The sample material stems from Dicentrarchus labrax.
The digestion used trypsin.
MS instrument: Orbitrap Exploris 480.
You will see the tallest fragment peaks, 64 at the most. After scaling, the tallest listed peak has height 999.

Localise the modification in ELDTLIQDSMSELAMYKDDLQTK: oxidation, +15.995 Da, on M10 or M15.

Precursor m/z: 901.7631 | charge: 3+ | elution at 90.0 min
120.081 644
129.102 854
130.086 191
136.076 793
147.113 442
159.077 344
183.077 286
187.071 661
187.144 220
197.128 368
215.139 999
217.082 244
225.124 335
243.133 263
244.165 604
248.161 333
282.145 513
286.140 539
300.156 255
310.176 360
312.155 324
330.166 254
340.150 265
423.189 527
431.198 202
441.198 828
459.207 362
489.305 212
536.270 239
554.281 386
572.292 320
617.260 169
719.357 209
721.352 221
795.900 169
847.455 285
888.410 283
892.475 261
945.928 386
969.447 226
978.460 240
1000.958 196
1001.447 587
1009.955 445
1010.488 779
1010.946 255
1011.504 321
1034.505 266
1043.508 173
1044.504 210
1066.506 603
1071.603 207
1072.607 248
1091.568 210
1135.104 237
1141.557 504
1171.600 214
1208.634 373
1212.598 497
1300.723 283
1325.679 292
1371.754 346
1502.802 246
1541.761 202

Site = M10; peptide = ELDTLIQDSM[+15.9949]SELAMYKDDLQTK. M10, not M15, is consistent with y9 at 1141.557, y10 at 1212.598 and y11 at 1325.679.

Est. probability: 99%
Assignments: 129.102 is y1-18, 130.086 is y1-17, 136.076 is immonium Y, 147.113 is y1, 215.139 is a2, 217.082 is internal DT, 225.124 is b2-18, 243.133 is b2, 248.161 is y2, 330.166 is a3, 340.150 is b3-18, 441.198 is b4-18, 459.207 is b4, 489.305 is y4, 554.281 is b5-18, 572.292 is b5, 719.357 is y6, 847.455 is y7, 888.410 is y15^2, 945.928 is y16^2, 1000.958 is y17-18^2, 1001.447 is y17-17^2, 1009.955 is y17^2, 1034.505 is y18-64^2, 1066.506 is y18^2, 1141.557 is y9, 1212.598 is y10, 1325.679 is y11, 1541.761 is y13